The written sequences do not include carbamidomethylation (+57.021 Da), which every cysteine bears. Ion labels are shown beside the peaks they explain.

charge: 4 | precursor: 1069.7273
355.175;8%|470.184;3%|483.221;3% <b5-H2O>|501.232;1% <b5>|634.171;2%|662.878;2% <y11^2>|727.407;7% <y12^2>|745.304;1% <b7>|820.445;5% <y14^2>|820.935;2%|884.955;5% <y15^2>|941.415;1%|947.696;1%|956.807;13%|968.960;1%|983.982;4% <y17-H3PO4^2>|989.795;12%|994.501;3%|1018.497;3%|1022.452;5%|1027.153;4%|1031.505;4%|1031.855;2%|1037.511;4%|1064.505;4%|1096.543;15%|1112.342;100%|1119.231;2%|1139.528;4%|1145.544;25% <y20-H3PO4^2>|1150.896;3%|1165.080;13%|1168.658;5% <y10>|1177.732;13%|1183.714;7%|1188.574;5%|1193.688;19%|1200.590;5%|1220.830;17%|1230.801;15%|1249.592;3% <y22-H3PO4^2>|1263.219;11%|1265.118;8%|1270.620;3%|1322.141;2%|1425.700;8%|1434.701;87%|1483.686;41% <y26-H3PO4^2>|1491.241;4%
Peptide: EAATQEDPEQLPELEAHGVS(ph)ES(ph)EGEERPVAEEEILLR [strong, 90%]
Modified residues: phosphorylation on S20 and phosphorylation on S22
Formula: C173H277N47O75P2
Precursor mass error: +0.5 ppm
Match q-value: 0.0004
Protein: U3 small nucleolar RNA-associated protein 14 homolog A (UTP14A, Q9BVJ6)
Location: 386-422
Measured neutral mass: 4274.880 Da
Order taken from the database: E1-Q5, E6-D7, P8-S22, G24-E25, P28-R37

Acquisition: The sample under study is from Homo sapiens. Recorded for this sample: strain: HL-60; material: acute myeloid leukaemia cell line cells; health: acute myeloid leukaemia; treatment: cytarabine; dose: 2 µM; time: 2 h; extract: phosphopeptide enrichment (TiO2). Cleaved with trypsin. The instrument used was Q Exactive.